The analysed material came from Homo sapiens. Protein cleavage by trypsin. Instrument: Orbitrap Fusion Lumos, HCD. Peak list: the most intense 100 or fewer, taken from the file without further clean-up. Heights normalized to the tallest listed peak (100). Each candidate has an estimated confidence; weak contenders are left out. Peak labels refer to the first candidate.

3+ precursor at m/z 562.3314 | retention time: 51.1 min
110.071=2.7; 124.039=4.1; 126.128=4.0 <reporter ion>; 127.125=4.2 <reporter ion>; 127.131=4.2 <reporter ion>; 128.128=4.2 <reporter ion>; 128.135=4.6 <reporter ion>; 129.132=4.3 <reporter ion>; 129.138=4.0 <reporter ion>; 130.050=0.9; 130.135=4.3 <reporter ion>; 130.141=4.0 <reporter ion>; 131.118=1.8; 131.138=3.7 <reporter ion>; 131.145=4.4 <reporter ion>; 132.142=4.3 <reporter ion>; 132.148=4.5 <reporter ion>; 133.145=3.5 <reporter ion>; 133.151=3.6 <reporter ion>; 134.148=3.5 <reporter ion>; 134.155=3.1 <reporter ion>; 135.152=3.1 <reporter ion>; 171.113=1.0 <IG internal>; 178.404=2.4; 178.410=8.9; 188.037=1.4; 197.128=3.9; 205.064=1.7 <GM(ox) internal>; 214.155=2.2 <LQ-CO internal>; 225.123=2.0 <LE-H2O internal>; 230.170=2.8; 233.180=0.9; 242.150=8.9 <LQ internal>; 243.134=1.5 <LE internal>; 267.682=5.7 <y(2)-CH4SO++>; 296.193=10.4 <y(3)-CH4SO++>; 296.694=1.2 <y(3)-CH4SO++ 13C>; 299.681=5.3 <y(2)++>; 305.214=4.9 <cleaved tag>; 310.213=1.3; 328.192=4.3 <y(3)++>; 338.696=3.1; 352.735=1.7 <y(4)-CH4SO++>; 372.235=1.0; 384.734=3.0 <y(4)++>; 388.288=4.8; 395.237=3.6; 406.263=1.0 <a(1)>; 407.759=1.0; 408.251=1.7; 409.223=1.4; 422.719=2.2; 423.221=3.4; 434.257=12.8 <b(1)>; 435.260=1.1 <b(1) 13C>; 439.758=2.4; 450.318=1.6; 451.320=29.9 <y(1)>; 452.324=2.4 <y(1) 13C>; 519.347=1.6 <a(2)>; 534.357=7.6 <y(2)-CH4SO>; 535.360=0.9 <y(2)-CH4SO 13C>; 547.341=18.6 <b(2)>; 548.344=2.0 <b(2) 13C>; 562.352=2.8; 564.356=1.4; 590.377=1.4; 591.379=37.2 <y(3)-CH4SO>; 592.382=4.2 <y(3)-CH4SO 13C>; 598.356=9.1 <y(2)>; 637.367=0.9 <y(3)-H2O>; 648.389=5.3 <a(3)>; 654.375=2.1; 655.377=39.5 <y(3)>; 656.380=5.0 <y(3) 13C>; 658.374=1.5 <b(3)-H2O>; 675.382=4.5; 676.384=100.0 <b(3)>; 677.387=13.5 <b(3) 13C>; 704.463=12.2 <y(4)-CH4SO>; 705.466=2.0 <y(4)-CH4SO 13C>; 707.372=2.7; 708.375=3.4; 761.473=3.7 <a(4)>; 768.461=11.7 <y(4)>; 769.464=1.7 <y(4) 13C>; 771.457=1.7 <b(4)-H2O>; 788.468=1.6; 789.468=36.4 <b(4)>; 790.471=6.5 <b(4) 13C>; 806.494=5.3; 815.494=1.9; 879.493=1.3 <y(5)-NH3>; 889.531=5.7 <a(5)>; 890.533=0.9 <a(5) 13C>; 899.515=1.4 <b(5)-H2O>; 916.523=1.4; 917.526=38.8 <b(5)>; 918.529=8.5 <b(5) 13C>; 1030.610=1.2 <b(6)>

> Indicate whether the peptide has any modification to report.
Yes, the following: a TMTpro tag on the N-terminus, oxidation on M8 and a TMTpro tag on K9.

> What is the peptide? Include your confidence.
(tmtpro)-ELELQIGM(ox)K(tmtpro) (prob. 99%)